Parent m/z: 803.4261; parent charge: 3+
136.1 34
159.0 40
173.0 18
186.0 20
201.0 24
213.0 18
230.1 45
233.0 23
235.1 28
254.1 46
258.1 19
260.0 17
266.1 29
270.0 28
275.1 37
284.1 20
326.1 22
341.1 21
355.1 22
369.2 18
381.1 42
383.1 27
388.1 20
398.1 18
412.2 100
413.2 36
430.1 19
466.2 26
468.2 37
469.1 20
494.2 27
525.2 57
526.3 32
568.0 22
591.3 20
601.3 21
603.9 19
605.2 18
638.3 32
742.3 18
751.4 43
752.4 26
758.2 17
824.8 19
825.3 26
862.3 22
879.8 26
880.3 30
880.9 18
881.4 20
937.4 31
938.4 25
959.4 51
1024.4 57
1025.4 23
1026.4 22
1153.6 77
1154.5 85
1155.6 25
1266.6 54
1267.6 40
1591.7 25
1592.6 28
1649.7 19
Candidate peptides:
#1 ASLTGAMQGPDLIESWLLLHQK	99%
Mods: none; Formula: C108H174N28O32S; Theoretical neutral mass: 2407.2570 Da; Precursor error: -0.2 ppm; Intensity explained: 43%; Cleavages seen: 12 of 21; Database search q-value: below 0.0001; From protein: Glutamate--tRNA ligase (gltX, Q119Z5); Residues: 446-467; Organism: Trichodesmium erythraeum; Stretches of unproven order: A1-G5, A6-Q8, P10-L12, Q21-K22
Ion assignments: 412.2 y3+, 1153.6 y9+, 525.2 y4+, 1024.4 y8+, 1266.6 y10+, 254.1 b3-H2O+, 751.4 y6+, 1267.6 y10+ isotope, 275.1 y2+, 413.2 y3+ isotope, 638.3 y5+, 937.4 y7+, 1592.6 y13+ isotope, 825.3 y14++, 752.4 y6+ isotope, 879.8 y15-H2O++, 1591.7 y13+, 1025.4 y8+ isotope, 355.1 b4-H2O+, 430.1 b5+, 258.1 y2-NH3+, 742.3 b8-H2O+

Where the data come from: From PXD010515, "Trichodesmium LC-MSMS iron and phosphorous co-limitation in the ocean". Sample: Trichodesmium erythraeum IMS101. The sample: strain: IMS101. Digested with trypsin. Mass spectrometer used: Orbitrap Fusion. Fragment masses are of low resolution, good to about 0.5 m/z.